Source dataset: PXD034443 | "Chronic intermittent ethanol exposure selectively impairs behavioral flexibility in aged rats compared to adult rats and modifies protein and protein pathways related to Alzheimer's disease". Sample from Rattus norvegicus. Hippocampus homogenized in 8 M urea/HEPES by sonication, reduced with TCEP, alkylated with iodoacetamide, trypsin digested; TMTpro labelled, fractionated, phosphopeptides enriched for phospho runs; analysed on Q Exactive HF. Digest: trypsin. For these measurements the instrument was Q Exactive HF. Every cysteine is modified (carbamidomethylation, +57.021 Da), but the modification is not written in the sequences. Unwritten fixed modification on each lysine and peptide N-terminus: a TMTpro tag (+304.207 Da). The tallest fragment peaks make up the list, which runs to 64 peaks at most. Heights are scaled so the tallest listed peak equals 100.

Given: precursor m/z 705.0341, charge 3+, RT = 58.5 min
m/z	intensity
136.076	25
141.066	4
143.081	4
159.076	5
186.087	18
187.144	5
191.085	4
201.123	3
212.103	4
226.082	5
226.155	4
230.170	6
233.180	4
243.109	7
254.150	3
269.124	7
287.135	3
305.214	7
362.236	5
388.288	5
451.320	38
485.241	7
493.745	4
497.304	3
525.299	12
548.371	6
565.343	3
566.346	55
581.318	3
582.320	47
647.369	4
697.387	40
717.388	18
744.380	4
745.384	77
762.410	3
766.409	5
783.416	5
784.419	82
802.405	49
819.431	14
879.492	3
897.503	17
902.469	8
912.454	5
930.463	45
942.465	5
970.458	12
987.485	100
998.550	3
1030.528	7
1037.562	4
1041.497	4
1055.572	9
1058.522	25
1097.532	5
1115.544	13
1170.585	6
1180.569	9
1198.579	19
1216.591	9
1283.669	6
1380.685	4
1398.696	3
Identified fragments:
136.08 → imm Y
141.07 → int. GT-H2O
159.08 → int. GT
186.09 → int. GQ
201.12 → int. LS
243.11 → int. GQG
287.14 → int. GAGT
305.21 → whole tag
362.24 → b1
451.32 → y1
497.30 → a2
525.30 → b2
566.35 → y2
582.32 → b3
697.39 → y3
717.39 → a4
745.38 → b4
766.41 → y4-H2O
784.42 → y4
802.41 → b5
879.49 → y5-H2O
897.50 → y5
902.47 → a6
912.45 → b6-H2O
930.46 → b6
970.46 → b7-NH3
987.49 → b7
998.55 → y6
1030.53 → a8
1037.56 → y7-H2O
1041.50 → b8-NH3
1055.57 → y7
1058.52 → b8
1097.53 → b9-H2O
1115.54 → b9
1198.58 → b10-H2O
1216.59 → b10
1398.70 → b12-H2O
First choice: GYGYGQGAGTLSMDK (confidence 99%)
Formula: C80[13C]14H147N19[15N]4O29S; Error: -0.1 ppm; Matched intensity: 86%; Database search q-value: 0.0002; Source protein: Cysteine and glycine-rich protein 1 (Csrp1, P47875); Residues: 70-84